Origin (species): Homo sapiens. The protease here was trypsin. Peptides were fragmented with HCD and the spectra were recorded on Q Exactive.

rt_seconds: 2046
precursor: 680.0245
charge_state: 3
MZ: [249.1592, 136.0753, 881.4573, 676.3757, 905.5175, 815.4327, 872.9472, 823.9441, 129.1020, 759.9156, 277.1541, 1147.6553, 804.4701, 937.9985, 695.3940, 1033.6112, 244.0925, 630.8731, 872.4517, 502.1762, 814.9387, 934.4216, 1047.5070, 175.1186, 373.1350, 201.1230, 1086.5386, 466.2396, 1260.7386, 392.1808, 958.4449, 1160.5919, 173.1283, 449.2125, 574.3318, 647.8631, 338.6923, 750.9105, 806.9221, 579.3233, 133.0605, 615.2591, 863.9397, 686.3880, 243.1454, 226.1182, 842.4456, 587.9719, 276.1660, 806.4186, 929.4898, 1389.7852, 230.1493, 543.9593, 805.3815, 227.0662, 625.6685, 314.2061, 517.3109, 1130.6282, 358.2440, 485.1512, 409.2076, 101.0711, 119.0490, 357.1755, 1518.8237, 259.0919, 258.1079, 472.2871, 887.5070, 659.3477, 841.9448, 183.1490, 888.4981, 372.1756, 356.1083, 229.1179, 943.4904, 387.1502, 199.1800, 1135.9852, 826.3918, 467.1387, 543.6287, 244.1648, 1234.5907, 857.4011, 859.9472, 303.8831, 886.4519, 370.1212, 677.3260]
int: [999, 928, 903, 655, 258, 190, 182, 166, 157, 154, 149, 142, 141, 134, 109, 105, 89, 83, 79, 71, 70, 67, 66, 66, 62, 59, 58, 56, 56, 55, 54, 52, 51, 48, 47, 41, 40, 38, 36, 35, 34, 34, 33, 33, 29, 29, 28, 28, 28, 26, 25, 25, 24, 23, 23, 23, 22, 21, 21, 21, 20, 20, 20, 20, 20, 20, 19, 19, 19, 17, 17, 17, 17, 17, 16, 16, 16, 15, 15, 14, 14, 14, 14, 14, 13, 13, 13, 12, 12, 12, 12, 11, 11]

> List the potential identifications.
{"YIDQEELNKTKPIW[Trp->Kynurenin]TR": "probable"}

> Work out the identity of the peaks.
175.1186 is y1, 276.1660 is y2, 466.2396 is y3, 579.3233 is y4, 676.3757 is y5, 338.6923 is y5^2+, 804.4701 is y6, 905.5175 is y7, 1033.6112 is y8, 517.3109 is y8^2+, 1147.6553 is y9, 574.3318 is y9^2+, 1260.7386 is y10, 630.8731 is y10^2+, 1389.7852 is y11, 695.3940 is y11^2+, 1518.8237 is y12, 759.9156 is y12^2+, 823.9441 is y13^2+, 881.4573 is y14^2+, 587.9719 is y14^3+, 937.9985 is y15^2+, 625.6685 is y15^3+, 277.1541 is b2, 392.1808 is b3, 1234.5907 is b10, 449.2125 is y3-17, 659.3477 is y5-17, 887.5070 is y7-18, 888.4981 is y7-17, 1130.6282 is y9-17, 686.3880 is y11-18^2+, 750.9105 is y12-18^2+, 814.9387 is y13-18^2+, 815.4327 is y13-17^2+, 872.4517 is y14-18^2+, 929.4898 is y15-17^2+, 872.9472 is b14-18^2+, 249.1592 is a2, 201.1230 is ID-28 internal, 229.1179 is ID internal, 230.1493 is KT internal, 243.1454 is NK internal, 244.0925 is DQ internal, 258.1079 is QE internal, 259.0919 is EE internal, 357.1755 is IDQ internal, 358.2440 is KTK internal, 372.1756 is EEL internal, 373.1350 is DQE internal, 387.1502 is QEE internal, 472.2871 is NKTK internal, 502.1762 is DQEE internal, 101.0711 is Imm-Q, 136.0753 is Imm-Y